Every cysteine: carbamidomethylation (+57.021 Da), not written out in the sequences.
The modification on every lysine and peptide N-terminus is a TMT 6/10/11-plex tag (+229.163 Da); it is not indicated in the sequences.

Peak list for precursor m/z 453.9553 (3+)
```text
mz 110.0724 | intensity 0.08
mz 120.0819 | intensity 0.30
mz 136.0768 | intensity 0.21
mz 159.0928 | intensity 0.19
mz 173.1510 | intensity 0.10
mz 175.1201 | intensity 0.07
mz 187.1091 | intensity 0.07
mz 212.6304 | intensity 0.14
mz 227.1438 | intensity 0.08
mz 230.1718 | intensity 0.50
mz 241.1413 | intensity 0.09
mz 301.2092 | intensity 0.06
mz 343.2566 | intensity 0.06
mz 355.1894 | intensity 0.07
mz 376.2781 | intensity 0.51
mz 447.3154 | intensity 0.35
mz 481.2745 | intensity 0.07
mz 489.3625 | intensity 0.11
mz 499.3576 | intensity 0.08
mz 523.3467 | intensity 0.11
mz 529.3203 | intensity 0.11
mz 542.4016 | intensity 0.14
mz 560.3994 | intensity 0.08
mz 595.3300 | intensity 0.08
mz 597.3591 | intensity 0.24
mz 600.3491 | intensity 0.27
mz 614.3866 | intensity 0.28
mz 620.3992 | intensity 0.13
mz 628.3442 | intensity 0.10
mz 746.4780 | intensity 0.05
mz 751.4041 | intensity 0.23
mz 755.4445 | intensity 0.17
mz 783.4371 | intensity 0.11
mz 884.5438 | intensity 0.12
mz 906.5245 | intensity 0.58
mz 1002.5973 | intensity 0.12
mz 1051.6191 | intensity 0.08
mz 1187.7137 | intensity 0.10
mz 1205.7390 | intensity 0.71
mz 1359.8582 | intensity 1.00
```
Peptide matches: {"IRDWLAK": "very strong"}
Modifications: only the fixed ones; Formula: C58[13C]8H108N14[15N]2O14; Theoretical neutral mass: 1358.8440 Da; Precursor error: +0.1 ppm; Intensity explained: 43%; Backbone bonds with an ion: 6 of 6; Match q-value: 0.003; Organism: Cupriavidus necator; Neutral mass: 1358.844 Da; Termini: one end was not made by the enzyme; Order not shown by the fragments: none
Labelled peaks:
```text
mz 110.0724 | intensity 0.08 | ann n/a
mz 120.0819 | intensity 0.30 | ann n/a
mz 136.0768 | intensity 0.21 | ann n/a
mz 159.0928 | intensity 0.19 | ann immonium W
mz 173.1510 | intensity 0.10 | ann n/a
mz 175.1201 | intensity 0.07 | ann n/a
mz 187.1091 | intensity 0.07 | ann n/a
mz 212.6304 | intensity 0.14 | ann n/a
mz 227.1438 | intensity 0.08 | ann n/a
mz 230.1718 | intensity 0.50 | ann whole tag
mz 241.1413 | intensity 0.09 | ann n/a
mz 301.2092 | intensity 0.06 | ann n/a
mz 343.2566 | intensity 0.06 | ann b1
mz 355.1894 | intensity 0.07 | ann n/a
mz 376.2781 | intensity 0.51 | ann y1
mz 447.3154 | intensity 0.35 | ann y2
mz 481.2745 | intensity 0.07 | ann n/a
mz 489.3625 | intensity 0.11 | ann n/a
mz 499.3576 | intensity 0.08 | ann b2
mz 523.3467 | intensity 0.11 | ann n/a
mz 529.3203 | intensity 0.11 | ann n/a
mz 542.4016 | intensity 0.14 | ann n/a
mz 560.3994 | intensity 0.08 | ann y3
mz 595.3300 | intensity 0.08 | ann n/a
mz 597.3591 | intensity 0.24 | ann b3-NH3
mz 600.3491 | intensity 0.27 | ann n/a
mz 614.3866 | intensity 0.28 | ann b3
mz 620.3992 | intensity 0.13 | ann n/a
mz 628.3442 | intensity 0.10 | ann n/a
mz 746.4780 | intensity 0.05 | ann y4
mz 751.4041 | intensity 0.23 | ann n/a
mz 755.4445 | intensity 0.17 | ann n/a
mz 783.4371 | intensity 0.11 | ann b4-NH3
mz 884.5438 | intensity 0.12 | ann n/a
mz 906.5245 | intensity 0.58 | ann n/a
mz 1002.5973 | intensity 0.12 | ann n/a
mz 1051.6191 | intensity 0.08 | ann n/a
mz 1187.7137 | intensity 0.10 | ann n/a
mz 1205.7390 | intensity 0.71 | ann n/a
mz 1359.8582 | intensity 1.00 | ann parent
```

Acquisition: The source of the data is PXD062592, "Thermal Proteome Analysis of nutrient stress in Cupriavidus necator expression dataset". Taxonomy: Cupriavidus necator H16. Conditions of this sample: strain: H16; material: cells. Protease used: trypsin. The instrument was Q Exactive. Processing: isotope clusters collapsed and converted to charge 1; other peaks left as measured.